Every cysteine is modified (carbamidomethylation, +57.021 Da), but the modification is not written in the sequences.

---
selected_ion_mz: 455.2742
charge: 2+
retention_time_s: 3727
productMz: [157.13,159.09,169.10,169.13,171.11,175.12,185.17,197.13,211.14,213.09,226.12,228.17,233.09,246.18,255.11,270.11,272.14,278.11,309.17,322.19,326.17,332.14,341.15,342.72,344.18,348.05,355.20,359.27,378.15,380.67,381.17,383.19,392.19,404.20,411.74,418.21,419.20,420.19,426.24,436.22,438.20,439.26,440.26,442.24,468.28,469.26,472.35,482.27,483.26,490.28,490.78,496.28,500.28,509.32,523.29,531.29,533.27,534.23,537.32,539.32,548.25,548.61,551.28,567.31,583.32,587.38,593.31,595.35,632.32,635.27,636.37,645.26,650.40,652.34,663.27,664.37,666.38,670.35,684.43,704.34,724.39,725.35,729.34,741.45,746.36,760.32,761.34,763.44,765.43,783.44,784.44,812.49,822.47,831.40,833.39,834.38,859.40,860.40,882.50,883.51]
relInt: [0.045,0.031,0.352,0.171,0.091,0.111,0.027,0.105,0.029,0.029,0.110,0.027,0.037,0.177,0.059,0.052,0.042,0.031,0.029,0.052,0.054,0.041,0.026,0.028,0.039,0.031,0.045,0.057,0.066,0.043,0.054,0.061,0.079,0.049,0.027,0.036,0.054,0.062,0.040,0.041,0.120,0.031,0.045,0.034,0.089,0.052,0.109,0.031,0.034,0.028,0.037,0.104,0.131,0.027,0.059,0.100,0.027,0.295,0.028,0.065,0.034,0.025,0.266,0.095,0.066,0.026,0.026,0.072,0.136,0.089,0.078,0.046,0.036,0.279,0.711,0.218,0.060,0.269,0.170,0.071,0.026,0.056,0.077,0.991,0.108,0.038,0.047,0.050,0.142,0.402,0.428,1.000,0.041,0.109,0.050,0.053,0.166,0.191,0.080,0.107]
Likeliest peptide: PAGPDLIVK
Reliability: 0.99
Modifications: none; Elemental formula: C42H72N10O12; Cleavages seen: 8 of 8; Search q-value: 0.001; Protein's organism: Chlamydomonas reinhardtii; Measured neutral mass: 908.534 Da
Fragment matches: b2 = 169.10 | b3 = 226.12 | y2-18 = 228.17 | y2 = 246.18 | int(GPD) = 270.11 | int(PDL) = 326.17 | int(AGPD) = 341.15 | y6(2+) = 342.72 | y3 = 359.27 | int(GPDL) = 383.19 | b5-18 = 420.19 | b5 = 438.20 | int(PDLI) = 439.26 | y4 = 472.35 | a6 = 523.29 | b6-18 = 533.27 | b6 = 551.28 | y5 = 587.38 | a7 = 636.37 | b7 = 664.37 | y6 = 684.43 | y7 = 741.45 | b8 = 763.44 | y8 = 812.49

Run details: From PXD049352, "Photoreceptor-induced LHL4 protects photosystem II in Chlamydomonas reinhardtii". The sample was sourced from Chlamydomonas reinhardtii. Enzyme: trypsin. The data come from Orbitrap Exploris 480.